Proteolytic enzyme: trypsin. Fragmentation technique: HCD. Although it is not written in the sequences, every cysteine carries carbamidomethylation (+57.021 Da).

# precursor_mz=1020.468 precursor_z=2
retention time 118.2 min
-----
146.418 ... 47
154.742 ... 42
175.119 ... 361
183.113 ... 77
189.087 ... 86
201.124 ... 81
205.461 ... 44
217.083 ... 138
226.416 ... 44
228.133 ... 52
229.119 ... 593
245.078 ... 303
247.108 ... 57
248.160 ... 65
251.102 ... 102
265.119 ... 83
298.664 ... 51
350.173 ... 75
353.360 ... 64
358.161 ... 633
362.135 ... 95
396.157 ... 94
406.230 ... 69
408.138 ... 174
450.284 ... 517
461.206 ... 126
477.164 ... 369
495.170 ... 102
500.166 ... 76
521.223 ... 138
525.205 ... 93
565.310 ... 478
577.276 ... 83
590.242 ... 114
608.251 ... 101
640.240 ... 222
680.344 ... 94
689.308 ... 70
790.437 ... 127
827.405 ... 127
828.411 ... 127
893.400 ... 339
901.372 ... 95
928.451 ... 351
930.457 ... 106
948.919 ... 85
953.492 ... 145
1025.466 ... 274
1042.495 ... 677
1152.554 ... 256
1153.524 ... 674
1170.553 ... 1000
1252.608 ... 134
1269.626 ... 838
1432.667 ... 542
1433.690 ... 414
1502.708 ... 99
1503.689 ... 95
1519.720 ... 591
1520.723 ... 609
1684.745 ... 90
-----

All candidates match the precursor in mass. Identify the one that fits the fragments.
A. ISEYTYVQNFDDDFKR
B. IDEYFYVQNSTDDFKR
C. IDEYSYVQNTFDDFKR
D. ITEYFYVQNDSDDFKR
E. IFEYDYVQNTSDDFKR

Candidate C, IDEYSYVQNTFDDFKR. The matched b and y ions number 5 for A, 8 for B, 14 for C, 4 for D and 4 for E.

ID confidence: 0.99
Marked peaks: 175.119 is y(1); 201.124 is a(2); 217.083 is int(DE-CO); 228.133 is int(VQ); 229.119 is b(2); 245.078 is int(DE); 251.102 is int(YS); 350.173 is int(SYV); 358.161 is b(3); 408.138 is int(DEY); 450.284 is y(3); 495.170 is int(DEYS); 521.223 is b(4); 565.310 is y(4); 590.242 is b(5)-H2O; 608.251 is b(5); 680.344 is y(5); 827.405 is y(6); 828.411 is y(6) isotope; 928.451 is y(7); 1025.466 is y(8)-NH3; 1042.495 is y(8); 1152.554 is y(9)-H2O; 1153.524 is y(9)-NH3; 1170.553 is y(9); 1252.608 is y(10)-NH3; 1269.626 is y(10); 1502.708 is y(12)-NH3; 1519.720 is y(12); 1520.723 is y(12) isotope